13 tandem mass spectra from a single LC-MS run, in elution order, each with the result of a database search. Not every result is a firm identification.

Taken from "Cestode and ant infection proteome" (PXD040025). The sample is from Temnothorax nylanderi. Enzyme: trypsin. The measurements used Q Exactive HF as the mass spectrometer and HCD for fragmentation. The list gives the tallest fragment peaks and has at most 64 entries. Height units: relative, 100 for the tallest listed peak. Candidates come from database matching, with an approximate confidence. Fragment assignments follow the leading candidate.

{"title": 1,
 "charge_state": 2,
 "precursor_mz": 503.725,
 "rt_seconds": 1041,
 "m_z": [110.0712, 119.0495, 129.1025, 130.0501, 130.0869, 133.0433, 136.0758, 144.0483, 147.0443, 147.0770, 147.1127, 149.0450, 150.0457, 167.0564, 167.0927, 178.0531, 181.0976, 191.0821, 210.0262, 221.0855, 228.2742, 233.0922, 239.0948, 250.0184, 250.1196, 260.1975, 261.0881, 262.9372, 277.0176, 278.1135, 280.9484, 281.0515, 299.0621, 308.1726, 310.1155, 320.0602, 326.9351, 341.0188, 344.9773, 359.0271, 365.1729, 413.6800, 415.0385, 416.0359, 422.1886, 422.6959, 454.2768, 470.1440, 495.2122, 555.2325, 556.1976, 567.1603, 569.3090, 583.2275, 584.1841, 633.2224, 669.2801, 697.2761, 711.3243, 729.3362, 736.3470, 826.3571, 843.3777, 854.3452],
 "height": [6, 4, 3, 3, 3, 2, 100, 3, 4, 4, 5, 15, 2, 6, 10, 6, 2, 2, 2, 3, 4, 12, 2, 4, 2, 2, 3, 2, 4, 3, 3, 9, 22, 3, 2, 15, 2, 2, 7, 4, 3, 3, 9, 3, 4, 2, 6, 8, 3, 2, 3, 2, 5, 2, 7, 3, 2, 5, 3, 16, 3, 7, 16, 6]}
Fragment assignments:
147.1127,y1 +K
260.1975,y2 +L
454.2768,y3 +H(cam)
569.3090,y4 +D
729.3362,y5 +C(cam)
365.1729,y5^2
843.3777,y6 +N
422.1886,y6^2
278.1135,b2 +YN
129.1025,y1-H2O
130.0869,y1-NH3
711.3243,y5-H2O
826.3571,y6-NH3
413.6800,y6-NH3^2
261.0881,b2-NH3
250.1196,a2
495.2122,p-NH3^2
308.1726,internal H(cam)L
310.1155,internal DH(cam)
470.1440,internal C(cam)DH(cam)
583.2275,internal C(cam)DH(cam)L
584.1841,internal NC(cam)DH(cam)
110.0712,H immonium
133.0433,C(cam) immonium
136.0758,Y immonium
Likeliest peptide: YNC(cam)DH(cam)LK
How sure: medium
Could also be: none found

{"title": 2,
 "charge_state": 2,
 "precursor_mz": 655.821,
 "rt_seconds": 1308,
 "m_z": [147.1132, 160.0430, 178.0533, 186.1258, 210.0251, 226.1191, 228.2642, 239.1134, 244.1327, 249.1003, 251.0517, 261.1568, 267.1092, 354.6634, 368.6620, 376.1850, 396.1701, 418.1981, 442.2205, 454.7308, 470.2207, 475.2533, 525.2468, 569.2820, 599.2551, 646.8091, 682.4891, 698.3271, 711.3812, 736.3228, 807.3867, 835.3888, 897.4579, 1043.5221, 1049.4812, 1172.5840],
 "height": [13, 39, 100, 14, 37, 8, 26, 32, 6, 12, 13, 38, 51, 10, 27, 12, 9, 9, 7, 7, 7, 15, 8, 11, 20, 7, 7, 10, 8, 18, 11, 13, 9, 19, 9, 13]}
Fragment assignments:
147.1132,y1 +K
261.1568,y2 +N
376.1850,y3 +D
475.2533,y4 +V
711.3812,y6 +HV
1043.5221,y9 +FGQ
1172.5840,y10 +E
267.1092,b2 +HE
599.2551,b5 +FGQ
736.3228,b6 +H
368.6620,b6^2
835.3888,b7 +V
418.1981,b7^2
1049.4812,b9 +VD
525.2468,b9^2
244.1327,y2-NH3
249.1003,b2-H2O
396.1701,b3-H2O
239.1134,a2
646.8091,p-NH3^2
Likeliest peptide: HEFGQHVVDNK at M+1
How sure: high
Could also be: none found
Bond coverage: 8 of 10
Protein: Uncharacterized protein LOC112460921 isoform X1 (LOC112460921, A0A6J1QGY0)
Position in protein: 892-902

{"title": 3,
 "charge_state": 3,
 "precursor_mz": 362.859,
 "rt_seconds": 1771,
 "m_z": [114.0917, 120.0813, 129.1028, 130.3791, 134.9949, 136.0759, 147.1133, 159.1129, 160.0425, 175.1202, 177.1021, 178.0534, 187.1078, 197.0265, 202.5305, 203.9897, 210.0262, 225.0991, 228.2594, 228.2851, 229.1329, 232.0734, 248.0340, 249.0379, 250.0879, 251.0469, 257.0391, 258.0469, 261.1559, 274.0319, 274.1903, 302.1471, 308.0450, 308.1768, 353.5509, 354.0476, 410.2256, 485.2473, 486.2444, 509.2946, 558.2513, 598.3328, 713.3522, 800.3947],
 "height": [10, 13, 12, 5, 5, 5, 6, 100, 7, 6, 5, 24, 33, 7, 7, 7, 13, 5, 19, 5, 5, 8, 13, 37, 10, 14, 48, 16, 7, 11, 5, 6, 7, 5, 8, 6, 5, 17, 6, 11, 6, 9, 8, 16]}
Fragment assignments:
147.1133,y1 +K
261.1559,y2 +N
485.2473,y4 +SH
598.3328,y5 +I
713.3522,y6 +D
800.3947,y7 +S
187.1078,b2 +SV
129.1028,y1-H2O
159.1129,a2
Likeliest peptide: SVVSDISHNK at M+1
How sure: high
Could also be: none found
Bond coverage: 7 of 9

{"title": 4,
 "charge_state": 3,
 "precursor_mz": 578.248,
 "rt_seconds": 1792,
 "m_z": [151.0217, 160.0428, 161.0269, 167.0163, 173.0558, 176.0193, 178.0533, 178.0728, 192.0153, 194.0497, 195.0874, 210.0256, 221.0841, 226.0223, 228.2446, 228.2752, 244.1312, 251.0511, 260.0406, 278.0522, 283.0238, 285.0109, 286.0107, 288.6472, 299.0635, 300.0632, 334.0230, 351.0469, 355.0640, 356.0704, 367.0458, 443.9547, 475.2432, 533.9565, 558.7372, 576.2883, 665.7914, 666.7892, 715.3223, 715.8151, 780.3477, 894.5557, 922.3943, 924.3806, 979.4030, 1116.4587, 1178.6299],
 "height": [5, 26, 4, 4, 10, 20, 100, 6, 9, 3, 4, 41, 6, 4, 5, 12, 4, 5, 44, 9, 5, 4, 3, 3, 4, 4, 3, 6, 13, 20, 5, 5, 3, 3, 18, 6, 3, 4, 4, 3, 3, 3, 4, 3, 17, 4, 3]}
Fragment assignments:
475.2432,y3 +HYR
576.2883,y4 +T
288.6472,y4^2
922.3943,y7 +AC(cam)D
979.4030,y8 +G
1116.4587,y9 +H
558.7372,y9^2
665.7914,y11^2 +DV
715.3223,y12^2 +V
173.0558,b2 +GD
Likeliest peptide: GDEVDVHGAC(cam)DTHYR at M+2
How sure: high
Could also be: none found
Bond coverage: 8 of 14
Protein: Apolipophorin (DBV15_05289, A0A4S2JTE9)
Position in protein: 176-190

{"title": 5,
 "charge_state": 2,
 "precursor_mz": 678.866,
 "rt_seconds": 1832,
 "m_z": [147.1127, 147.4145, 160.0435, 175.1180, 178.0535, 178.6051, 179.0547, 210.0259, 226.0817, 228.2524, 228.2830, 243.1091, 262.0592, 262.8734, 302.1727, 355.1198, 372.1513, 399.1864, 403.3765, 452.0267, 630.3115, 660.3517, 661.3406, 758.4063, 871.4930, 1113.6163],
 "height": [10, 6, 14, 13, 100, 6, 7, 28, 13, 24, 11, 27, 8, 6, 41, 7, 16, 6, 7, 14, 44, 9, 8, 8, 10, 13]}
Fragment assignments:
147.1127,y1 +K
630.3115,y5
758.4063,y6 +K
871.4930,y7 +L
1113.6163,y9 +EL
243.1091,b2 +NQ
372.1513,b3 +E
226.0817,b2-NH3
Likeliest peptide: NQELLKPQEEK at M+1
How sure: high
Could also be: none found
Bond coverage: 6 of 10

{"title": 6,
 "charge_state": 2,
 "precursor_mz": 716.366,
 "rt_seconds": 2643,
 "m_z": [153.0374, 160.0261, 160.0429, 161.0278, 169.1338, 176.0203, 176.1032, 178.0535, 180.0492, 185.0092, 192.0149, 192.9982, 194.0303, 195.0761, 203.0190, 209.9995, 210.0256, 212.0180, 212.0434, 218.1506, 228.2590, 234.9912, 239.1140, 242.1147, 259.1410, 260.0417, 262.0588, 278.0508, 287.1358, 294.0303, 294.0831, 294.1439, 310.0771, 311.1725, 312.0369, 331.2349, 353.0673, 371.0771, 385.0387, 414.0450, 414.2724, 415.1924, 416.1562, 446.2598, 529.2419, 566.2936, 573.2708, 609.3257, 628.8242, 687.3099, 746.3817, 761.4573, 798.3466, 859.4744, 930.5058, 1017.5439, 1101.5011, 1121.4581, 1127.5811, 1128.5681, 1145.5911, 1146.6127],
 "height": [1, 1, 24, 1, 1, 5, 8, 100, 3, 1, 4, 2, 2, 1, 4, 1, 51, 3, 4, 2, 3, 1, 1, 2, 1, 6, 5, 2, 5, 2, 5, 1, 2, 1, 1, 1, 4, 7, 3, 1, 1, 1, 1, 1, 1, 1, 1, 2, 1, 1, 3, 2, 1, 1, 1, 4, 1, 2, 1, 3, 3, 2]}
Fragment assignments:
218.1506,y2 +AK
331.2349,y3 +I
446.2598,y4 +D
609.3257,y5 +Y
746.3817,y6 +H
859.4744,y7 +L
930.5058,y8 +A
1017.5439,y9 +S
1145.5911,y10 +Q
287.1358,b2 +(cam)-TQ
415.1924,b3 +Q
573.2708,b5 +SA
1101.5011,b9
1127.5811,y10-H2O
1128.5681,y10-NH3
628.8242,y11-NH3^2
259.1410,a2
Likeliest peptide: (cam)-TQQSALHYDIAK
How sure: very low
Could also be: none found

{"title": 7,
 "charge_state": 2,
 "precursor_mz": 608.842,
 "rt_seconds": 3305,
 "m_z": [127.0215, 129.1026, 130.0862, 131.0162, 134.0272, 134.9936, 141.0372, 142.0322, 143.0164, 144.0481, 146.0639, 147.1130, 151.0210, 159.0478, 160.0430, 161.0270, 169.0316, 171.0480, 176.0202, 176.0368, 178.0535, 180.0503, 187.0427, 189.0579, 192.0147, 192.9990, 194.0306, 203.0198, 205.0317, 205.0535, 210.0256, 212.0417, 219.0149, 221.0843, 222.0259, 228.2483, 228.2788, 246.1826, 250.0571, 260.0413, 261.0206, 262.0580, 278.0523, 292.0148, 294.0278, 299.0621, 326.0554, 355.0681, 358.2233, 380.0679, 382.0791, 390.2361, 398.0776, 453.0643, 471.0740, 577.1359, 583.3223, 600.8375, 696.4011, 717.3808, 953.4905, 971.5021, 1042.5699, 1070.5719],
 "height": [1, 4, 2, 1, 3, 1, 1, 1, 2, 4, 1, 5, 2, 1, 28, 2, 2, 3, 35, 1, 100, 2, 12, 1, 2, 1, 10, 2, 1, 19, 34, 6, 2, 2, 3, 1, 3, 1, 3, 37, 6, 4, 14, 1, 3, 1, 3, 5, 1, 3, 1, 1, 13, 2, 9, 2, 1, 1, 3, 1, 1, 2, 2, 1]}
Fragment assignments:
147.1130,y1 +K
246.1826,y2 +V
390.2361,y4 +GS
583.3223,b5
696.4011,b6 +L
971.5021,b9 +MGS
1070.5719,b10 +V
129.1026,y1-H2O
130.0862,y1-NH3
1042.5699,y10-H2O
953.4905,b9-H2O
Likeliest peptide: RN(deam)TPLLMGSVK
How sure: medium
Could also be: none found

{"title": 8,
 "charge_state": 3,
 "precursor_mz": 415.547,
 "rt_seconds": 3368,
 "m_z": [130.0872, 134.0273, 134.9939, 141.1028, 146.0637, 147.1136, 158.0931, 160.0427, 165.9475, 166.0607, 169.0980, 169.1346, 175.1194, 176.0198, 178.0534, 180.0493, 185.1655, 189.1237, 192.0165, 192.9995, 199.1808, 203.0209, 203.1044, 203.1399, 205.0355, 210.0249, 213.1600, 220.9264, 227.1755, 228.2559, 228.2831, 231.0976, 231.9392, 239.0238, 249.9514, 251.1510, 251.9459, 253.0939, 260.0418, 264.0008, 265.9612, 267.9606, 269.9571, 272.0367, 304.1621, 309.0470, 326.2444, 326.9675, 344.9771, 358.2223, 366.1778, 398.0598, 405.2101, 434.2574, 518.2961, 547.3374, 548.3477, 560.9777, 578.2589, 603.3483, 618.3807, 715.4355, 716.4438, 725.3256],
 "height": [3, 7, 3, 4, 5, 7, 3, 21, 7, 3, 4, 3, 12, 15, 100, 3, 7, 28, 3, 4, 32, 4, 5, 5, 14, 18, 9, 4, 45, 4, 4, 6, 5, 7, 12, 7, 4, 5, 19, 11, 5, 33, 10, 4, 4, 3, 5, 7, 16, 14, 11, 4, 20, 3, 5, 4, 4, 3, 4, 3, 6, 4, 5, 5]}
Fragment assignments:
175.1194,y1 +R
304.1621,y2 +E
405.2101,y3 +T
518.2961,y4 +L
251.1510,b2 +IH
366.1778,b3 +D
578.2589,b5 +PD
725.3256,b6 +F
158.0931,y1-NH3
Likeliest peptide: IHDPDFLTER at M+2
How sure: fairly high
Could also be: none found
Bond coverage: 7 of 9
Protein: Aspartate--tRNA ligase, cytoplasmic (LOC112454791, A0A6J1PQT6)
Position in protein: 465-474

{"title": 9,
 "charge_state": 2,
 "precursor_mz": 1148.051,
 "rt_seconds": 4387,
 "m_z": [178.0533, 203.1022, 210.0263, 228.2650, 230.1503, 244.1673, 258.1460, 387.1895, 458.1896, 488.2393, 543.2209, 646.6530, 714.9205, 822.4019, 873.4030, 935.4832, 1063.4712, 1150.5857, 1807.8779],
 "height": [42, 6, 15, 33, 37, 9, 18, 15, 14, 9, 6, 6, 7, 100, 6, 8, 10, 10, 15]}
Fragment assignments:
244.1673,y2 +PK
822.4019,y8
935.4832,y9 +I
1150.5857,y11 +NT
1807.8779,y18
258.1460,b2 +(cam)-SI
387.1895,b3 +E
488.2393,b4 +T
230.1503,a2
458.1896,internal PSSAD
Likeliest peptide: (cam)-SIETPSSADSINTIPGSSSYPK
How sure: very low
Could also be: none found

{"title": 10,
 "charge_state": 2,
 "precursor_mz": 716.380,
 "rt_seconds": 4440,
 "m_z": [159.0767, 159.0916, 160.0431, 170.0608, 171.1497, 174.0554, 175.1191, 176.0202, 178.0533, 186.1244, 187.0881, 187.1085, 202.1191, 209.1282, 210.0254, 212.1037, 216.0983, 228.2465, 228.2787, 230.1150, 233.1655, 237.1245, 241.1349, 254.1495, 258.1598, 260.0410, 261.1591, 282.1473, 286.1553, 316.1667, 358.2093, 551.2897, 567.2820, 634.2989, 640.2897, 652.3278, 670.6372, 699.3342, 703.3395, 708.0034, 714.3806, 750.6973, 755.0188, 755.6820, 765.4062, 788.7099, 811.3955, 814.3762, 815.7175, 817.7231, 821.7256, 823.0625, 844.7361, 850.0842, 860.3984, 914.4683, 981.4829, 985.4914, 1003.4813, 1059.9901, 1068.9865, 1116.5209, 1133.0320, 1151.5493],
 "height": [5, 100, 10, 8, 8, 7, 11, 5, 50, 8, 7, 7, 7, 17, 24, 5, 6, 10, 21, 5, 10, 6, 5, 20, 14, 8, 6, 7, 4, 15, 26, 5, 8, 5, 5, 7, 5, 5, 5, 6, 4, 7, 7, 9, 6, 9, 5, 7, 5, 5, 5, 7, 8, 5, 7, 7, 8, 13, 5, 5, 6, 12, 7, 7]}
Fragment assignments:
261.1591,y2 +NK
358.2093,y3 +P
714.3806,y6 +AVE(cam)
914.4683,y8 +EA
985.4914,y9 +A
187.1085,b2 +VS
316.1667,b3-H2O
Likeliest peptide: VSFIAEAAVE(cam)PNK
How sure: very low
Could also be: none found

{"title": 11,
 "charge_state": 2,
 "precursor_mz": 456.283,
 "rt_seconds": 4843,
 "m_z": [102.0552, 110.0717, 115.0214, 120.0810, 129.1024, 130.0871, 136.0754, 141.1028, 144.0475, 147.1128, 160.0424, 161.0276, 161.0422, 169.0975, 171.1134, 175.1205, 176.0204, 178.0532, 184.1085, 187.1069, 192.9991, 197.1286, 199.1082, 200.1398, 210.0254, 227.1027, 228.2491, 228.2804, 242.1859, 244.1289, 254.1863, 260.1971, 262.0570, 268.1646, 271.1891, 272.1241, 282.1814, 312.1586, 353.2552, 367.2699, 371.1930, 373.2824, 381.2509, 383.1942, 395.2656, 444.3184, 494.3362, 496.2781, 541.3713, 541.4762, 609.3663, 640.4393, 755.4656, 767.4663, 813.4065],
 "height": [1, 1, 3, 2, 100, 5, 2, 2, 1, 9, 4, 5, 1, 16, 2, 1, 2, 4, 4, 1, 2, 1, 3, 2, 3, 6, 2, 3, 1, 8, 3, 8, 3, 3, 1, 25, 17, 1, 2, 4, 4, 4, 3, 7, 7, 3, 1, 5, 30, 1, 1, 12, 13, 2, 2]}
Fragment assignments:
147.1128,y1 +K
260.1971,y2 +I
373.2824,y3 +I
444.3184,y4 +A
541.3713,y5 +P
271.1891,y5^2
640.4393,y6 +V
755.4656,y7 +D
272.1241,b2 +(cam)-VD
371.1930,b3 +V
130.0871,y1-NH3
242.1859,y2-H2O
129.1024,a1
244.1289,a2
141.1028,internal PA-CO
169.0975,internal PA
197.1286,internal VP
268.1646,internal VPA
282.1814,internal PAI
381.2509,internal VPAI
383.1942,internal DVPA
395.2656,internal PAII
Likeliest peptide: (cam)-VDVPAIIK
How sure: fairly high
Could also be: none found
Bond coverage: 7 of 7

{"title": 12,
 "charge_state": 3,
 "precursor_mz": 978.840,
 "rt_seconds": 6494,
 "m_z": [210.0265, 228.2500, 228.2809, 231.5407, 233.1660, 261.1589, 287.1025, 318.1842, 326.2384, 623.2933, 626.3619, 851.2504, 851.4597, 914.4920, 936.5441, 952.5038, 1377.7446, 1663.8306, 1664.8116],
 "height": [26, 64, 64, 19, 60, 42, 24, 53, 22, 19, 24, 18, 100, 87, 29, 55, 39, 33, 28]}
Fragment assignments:
851.4597,y7
952.5038,y8 +T
1377.7446,y12
1663.8306,y15 +DGN
261.1589,b2 +LF
318.1842,b3 +G
233.1660,a2
Likeliest peptide: LFGVELAYLTYDGNPTQVTPEHIIDK at M+1
How sure: low
Could also be: none found

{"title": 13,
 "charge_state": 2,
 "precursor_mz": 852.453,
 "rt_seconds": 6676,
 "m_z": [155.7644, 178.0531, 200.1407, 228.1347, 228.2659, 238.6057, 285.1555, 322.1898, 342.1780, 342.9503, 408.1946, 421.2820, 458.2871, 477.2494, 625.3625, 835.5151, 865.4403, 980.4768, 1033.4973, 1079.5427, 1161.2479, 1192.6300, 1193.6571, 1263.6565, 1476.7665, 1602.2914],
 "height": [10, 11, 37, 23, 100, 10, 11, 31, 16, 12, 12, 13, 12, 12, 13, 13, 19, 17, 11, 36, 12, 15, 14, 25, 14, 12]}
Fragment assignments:
322.1898,y2 +FR
865.4403,y7
980.4768,y8 +D
1079.5427,y9 +V
1192.6300,y10 +I
1263.6565,y11 +A
1476.7665,y14 +GGV
228.1347,b2 +(cam)-GL
285.1555,b3 +G
342.1780,b4 +G
625.3625,b7 +VAI
200.1407,a2
Likeliest peptide: (cam)-GLGGVAIVDLSLDDFR
How sure: medium
Could also be: none found